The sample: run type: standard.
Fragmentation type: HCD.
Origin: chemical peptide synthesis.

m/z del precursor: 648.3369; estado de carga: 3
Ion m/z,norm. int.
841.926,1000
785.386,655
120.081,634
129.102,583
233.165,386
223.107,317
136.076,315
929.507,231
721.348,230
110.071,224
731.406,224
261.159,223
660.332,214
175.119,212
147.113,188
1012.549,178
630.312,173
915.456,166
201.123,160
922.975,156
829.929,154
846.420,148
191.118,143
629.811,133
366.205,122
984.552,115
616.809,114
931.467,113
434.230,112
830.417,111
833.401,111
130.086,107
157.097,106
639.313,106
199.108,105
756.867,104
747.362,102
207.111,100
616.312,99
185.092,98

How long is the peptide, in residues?
Residue count: 19.

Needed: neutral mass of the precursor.
M = (m/z − 1.00728) × 3 = 1941.989 Da.

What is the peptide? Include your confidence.
LFLGAPRDAAPSSPASTER
Estimated probability: 99%

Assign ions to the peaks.
imm. F at 120.081, int. PS-CO at 157.097, y1 at 175.119, int. PS at 185.092, a2 at 233.165, b2 at 261.159, y6 at 660.332, y14 2+ at 721.348, y7 at 747.362, y15 2+ at 756.867, y16 2+ at 785.386, y17-NH3 2+ at 833.401, y17 2+ at 841.926, y18 2+ at 915.456, b10 at 1012.549